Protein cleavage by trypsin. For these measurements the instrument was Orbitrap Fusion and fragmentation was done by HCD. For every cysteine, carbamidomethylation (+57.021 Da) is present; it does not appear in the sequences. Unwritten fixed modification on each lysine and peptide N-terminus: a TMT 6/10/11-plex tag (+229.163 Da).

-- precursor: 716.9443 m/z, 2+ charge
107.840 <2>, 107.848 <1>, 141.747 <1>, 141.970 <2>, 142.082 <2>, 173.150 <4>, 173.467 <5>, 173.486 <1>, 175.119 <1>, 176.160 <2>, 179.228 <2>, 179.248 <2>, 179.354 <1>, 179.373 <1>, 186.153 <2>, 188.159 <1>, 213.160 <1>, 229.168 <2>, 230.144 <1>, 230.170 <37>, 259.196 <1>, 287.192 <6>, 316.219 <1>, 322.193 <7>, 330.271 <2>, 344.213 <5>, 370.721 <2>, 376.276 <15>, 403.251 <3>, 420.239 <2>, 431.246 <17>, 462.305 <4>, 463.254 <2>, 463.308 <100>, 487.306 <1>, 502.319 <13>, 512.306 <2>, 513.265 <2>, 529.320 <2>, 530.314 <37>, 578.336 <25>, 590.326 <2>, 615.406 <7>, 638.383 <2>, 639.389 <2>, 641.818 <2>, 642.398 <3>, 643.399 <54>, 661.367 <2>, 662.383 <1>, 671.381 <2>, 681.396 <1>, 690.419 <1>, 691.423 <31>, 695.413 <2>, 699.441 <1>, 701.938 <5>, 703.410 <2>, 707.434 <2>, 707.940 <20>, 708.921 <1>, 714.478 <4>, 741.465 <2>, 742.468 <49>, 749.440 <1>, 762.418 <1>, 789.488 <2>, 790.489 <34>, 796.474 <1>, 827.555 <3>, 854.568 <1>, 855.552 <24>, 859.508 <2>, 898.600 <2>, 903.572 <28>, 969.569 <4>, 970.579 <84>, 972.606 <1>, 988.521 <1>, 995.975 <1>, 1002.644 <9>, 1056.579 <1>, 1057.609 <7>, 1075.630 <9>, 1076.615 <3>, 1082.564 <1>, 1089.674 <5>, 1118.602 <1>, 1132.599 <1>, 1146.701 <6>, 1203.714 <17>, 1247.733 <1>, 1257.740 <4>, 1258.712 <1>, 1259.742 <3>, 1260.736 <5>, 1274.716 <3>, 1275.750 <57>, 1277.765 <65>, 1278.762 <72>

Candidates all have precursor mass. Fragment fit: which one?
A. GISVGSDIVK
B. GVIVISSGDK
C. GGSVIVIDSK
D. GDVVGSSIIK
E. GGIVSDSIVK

Best fit: C
Matching the b and y ions to the spectrum gives 7 for A, 4 for B, 18 for C, 4 for D and 8 for E.

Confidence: firm, 99%
Identified fragments: 463.308 y2 | 970.579 b8 | 643.399 b5 | 742.468 b6 | 530.314 b4 | 230.170 tag ion | 790.489 y5 | 691.423 y4 | 903.572 y6 | 578.336 y3 | 855.552 b7 | 707.940 p-H2O^2+ | 431.246 b3 | 376.276 y1 | 502.319 a4 | 1002.644 y7 | 615.406 a5 | 1057.609 b9 | 1146.701 y9 | 287.192 b1 | 344.213 b2 | 1089.674 y8 | 714.478 a6 | 403.251 a3 | 827.555 a7 | 512.306 b4-H2O | 259.196 a1 | 316.219 a2 | 213.160 int(VI)